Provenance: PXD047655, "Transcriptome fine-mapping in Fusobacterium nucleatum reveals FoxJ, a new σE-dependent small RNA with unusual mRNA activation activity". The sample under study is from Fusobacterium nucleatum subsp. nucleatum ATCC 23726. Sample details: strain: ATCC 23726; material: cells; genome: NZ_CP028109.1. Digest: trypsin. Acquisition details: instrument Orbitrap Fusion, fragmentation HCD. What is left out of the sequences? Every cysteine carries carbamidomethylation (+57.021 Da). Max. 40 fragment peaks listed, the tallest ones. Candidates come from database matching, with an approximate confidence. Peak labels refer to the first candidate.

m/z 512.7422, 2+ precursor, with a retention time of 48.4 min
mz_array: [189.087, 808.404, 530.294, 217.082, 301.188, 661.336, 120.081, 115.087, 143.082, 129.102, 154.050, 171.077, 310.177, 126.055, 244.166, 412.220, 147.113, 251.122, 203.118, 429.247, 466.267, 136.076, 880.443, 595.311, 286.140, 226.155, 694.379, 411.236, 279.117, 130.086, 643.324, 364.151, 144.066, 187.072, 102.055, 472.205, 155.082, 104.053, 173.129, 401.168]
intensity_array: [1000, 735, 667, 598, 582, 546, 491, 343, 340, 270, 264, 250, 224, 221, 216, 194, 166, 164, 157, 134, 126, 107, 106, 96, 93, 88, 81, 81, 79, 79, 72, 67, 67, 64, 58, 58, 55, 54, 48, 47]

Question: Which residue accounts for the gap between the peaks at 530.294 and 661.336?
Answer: The gap equals 131.042 and corresponds to methionine (M), which has a residue mass of 131.040.

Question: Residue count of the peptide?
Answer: Number of residues: 9.

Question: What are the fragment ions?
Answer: 102.055 (imm E), 104.053 (imm M), 120.081 (imm F), 129.102 (y1-H2O), 130.086 (y1-NH3), 147.113 (y1), 155.082 (int GP), 189.087 (a2), 217.082 (b2), 226.155 (y2-H2O), 244.166 (y2), 251.122 (int FM-CO), 279.117 (int FM), 301.188 (y3), 364.151 (b3), 411.236 (y4-H2O), 412.220 (y4-NH3), 429.247 (y4), 530.294 (y5), 643.324 (y6-H2O), 661.336 (y6), 808.404 (y7)

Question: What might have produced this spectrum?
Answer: SEFMTQGPK, probability 99%